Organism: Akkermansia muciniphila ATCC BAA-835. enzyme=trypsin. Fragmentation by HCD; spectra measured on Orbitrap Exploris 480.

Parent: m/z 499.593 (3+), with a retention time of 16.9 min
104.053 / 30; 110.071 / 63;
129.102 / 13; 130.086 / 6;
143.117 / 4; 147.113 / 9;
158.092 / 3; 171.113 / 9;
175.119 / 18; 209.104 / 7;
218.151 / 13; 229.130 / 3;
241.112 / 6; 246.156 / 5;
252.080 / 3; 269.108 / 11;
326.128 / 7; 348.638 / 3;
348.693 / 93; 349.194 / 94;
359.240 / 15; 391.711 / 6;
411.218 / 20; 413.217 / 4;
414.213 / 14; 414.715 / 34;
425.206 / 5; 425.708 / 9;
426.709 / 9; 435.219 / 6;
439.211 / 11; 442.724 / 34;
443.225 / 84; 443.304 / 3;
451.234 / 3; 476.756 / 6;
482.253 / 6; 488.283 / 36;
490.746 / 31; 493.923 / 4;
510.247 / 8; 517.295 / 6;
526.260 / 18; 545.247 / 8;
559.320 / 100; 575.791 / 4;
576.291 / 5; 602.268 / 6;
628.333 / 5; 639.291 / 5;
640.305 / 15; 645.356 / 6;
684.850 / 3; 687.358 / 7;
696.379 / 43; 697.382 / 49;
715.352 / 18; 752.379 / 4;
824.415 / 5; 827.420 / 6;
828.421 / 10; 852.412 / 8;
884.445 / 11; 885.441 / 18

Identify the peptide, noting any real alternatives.
RWSDGLHQAVEAK
How sure: confident, 99%

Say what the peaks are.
{"110.071": "imm. H", "129.102": "y1-H2O", "130.086": "y1-NH3", "147.113": "y1", "218.151": "y2", "391.711": "y7++", "426.709": "b7++", "517.295": "y5", "526.260": "b9++", "545.247": "b4", "575.791": "b10++", "576.291": "b10++ isotope", "602.268": "b5", "628.333": "y6-NH3", "645.356": "y6", "687.358": "a6", "715.352": "b6", "824.415": "a7", "852.412": "b7"}

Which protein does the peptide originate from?
Protein translocase subunit SecA (secA, B2UPV6), residues 521 to 533.